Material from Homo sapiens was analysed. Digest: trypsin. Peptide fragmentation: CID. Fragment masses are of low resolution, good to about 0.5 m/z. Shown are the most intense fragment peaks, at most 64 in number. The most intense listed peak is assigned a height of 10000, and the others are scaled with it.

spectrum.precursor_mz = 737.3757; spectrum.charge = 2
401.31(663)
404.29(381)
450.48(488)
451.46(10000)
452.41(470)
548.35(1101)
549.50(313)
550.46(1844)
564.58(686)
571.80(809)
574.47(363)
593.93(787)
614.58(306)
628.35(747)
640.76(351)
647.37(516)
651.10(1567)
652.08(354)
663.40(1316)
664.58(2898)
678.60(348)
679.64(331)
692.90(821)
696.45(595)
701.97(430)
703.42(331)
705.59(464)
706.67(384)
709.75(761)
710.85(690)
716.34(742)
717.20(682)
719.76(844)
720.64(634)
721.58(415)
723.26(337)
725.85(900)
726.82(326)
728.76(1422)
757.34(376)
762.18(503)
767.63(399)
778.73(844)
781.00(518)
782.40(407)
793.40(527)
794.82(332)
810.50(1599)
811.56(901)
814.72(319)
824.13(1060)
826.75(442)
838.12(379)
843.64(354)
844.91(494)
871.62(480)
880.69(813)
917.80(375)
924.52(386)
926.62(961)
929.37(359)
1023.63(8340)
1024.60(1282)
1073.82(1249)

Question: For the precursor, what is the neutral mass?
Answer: Computed: 1472.737 Da. Method: (m/z − 1.00728) × 2.

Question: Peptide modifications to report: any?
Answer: Yes, as follows: acetylation on the N-terminus, oxidation on M4 and a TMTpro tag on K9.

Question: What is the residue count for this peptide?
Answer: 9 residues long.

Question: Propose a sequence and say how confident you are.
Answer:
#1 [Acetyl]-MNIM[Oxidation]DFNVK[TMTpro] (secure, 99%)

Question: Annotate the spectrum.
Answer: b3 = 401.31, y1 = 451.46, y1 13C = 452.41, b4 = 548.35, b4 13C = 549.50, y2 = 550.46, y8 2+ = 651.10, b5 = 663.40, y3 = 664.58, precursor-H2O 2+ = 728.76, a6 = 782.40, b6-NH3 = 793.40, b6 = 810.50, b7 = 924.52, y5 = 926.62, b8 = 1023.63, b8 13C = 1024.60, y6 = 1073.82

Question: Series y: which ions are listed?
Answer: y1, y2, y3, y5, y6 and y8.

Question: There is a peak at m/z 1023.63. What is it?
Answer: The peak at m/z 1023.63 comes from b8, that is, the first 8 residues (MNIMDFNV), charge 1+.

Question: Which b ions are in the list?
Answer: b3, b4, b5, b6, b7 and b8.

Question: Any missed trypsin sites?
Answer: Zero.